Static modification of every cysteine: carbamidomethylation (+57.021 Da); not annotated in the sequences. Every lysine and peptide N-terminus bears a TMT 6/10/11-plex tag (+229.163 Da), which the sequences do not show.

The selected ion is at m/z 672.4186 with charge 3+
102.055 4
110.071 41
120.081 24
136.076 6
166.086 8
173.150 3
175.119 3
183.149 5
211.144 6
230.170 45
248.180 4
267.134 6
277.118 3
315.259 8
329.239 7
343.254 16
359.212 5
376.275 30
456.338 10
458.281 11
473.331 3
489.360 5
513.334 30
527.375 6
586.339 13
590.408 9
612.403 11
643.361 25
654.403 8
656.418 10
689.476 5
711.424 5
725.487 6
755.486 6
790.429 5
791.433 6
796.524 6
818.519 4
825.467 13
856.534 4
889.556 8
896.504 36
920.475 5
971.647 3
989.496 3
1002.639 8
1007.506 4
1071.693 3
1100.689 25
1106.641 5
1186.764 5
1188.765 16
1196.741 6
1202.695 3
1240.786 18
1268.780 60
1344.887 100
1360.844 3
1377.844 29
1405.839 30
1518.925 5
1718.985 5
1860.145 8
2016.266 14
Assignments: [(376.275, "y1 +K"), (513.334, "y2 +H"), (612.403, "y3 +V"), (725.487, "y4 +L"), (796.524, "y5 +A"), (329.239, "b1 +V"), (458.281, "b2 +E"), (654.403, "b4 +PV"), (711.424, "b5 +G"), (825.467, "b6 +N"), (896.504, "b7 +A"), (1106.641, "b9 +PL"), (1202.695, "b10-NH3"), (102.055, "imm E"), (110.071, "imm H"), (230.170, "whole tag")]
Sequence: VEPVGNAPLLALVHK
Estimated probability: 99%
PTMs: only the fixed ones | Chemical formula: C88[13C]8H161N21[15N]2O23 | Theoretical neutral mass: 2014.2345 Da | Error: -0.3 ppm | Share of listed intensity explained: 32% | Source protein: E3 ubiquitin-protein ligase TRIP12 (TRIP12, Q14669) | Position in protein: 1207-1221

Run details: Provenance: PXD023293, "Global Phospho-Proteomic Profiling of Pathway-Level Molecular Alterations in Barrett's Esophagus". organism=Homo sapiens. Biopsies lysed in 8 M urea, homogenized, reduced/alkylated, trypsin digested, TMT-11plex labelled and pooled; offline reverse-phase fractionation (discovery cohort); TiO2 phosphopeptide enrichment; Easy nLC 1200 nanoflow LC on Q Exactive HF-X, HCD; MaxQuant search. Experimental condition: material: esophageal biopsy; multiplexed: Barrett's esophagus, paired adjacent normal and non-Barrett's control biopsies. Peptides were generated by digestion with trypsin. Measurements were performed with Q Exactive HF-X as the instrument. Charge deconvolution was applied to those fragments whose charge was readable.